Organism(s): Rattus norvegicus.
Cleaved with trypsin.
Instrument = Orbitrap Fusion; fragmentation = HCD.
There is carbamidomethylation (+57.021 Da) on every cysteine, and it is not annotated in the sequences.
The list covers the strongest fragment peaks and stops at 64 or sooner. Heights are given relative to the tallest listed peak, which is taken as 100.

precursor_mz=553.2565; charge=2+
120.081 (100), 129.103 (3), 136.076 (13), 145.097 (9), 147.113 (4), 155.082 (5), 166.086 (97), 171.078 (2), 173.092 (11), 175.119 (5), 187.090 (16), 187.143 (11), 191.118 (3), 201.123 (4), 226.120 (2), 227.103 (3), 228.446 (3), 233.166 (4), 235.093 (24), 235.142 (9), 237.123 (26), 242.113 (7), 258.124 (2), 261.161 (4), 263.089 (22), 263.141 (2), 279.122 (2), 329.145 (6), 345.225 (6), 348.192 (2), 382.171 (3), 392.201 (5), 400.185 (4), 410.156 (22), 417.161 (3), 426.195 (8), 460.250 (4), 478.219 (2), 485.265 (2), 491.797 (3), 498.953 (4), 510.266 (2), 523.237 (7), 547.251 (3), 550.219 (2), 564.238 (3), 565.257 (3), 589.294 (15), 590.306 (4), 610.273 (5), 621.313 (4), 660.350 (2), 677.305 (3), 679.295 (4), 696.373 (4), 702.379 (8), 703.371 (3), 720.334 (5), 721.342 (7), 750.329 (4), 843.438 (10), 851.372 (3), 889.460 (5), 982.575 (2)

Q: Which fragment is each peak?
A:
166.09 y(1)+ +F
237.12 y(2)+ +A
263.09 b(2)+ +MM
410.16 b(3)+ +F
523.24 b(4)+ +L
610.27 b(5)+ +S
565.26 y(6)-H2O+
679.30 b(6)-H2O+
750.33 b(7)-H2O+
851.37 b(8)-H2O+
235.09 a(2)+
145.10 int AT-CO
155.08 int AT-H2O
173.09 int AT
201.12 int LS
233.17 int FL-CO
261.16 int FL
348.19 int FLS
392.20 int MFL
120.08 F immonium

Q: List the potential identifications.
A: MMFLSSATAF, probability 99%

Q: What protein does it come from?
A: Microsomal glutathione S-transferase 1 (Mgst1, P08011), residues 27 to 36.